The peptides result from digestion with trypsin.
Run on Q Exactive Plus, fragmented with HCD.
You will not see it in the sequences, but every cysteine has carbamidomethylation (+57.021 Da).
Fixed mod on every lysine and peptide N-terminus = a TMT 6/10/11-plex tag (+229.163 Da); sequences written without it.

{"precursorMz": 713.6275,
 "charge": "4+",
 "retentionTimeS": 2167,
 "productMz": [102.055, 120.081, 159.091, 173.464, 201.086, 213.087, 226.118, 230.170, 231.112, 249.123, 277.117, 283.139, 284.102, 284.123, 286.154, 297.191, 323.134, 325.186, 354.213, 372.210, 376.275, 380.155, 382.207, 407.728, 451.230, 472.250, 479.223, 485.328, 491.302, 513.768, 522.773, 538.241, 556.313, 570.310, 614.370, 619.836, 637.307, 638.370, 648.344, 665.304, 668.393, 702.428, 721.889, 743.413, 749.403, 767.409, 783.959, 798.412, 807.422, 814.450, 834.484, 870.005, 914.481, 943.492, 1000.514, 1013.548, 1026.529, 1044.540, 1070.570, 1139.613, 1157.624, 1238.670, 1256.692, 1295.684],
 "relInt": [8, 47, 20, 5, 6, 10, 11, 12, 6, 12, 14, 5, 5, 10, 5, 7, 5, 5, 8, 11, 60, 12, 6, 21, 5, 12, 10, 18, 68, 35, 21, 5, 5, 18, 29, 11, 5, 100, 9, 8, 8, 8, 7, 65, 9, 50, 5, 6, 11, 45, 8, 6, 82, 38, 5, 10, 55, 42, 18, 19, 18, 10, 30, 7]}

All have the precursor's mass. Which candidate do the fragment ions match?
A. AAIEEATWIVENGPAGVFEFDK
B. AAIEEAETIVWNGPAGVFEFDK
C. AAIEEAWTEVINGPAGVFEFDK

AAIEEAETIVWNGPAGVFEFDK, labeled B.

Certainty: 0.99
Peak labels:
y3	638.370
y5	914.481
y2	491.302
b5	743.413
y1	376.275
b8-H2O	1026.529
y4	767.409
F immonium	120.081
b6	814.450
b8	1044.540
b7	943.492
b10	1256.692
b4	614.370
W immonium	159.091
b9-H2O	1139.613
y7	1070.570
b9	1157.624
b3	485.328
int. FE	277.117
intact tag	230.170
int. FE-CO	249.123
y9++	619.836
int. GPA	226.118
y6	1013.548
y9	1238.670
y4-H2O	749.403
y10++	648.344
E immonium	102.055
y10	1295.684
int. EA	201.086
y12++	798.412
int. PAGV	325.186
int. VW	286.154
int. GPAG	283.139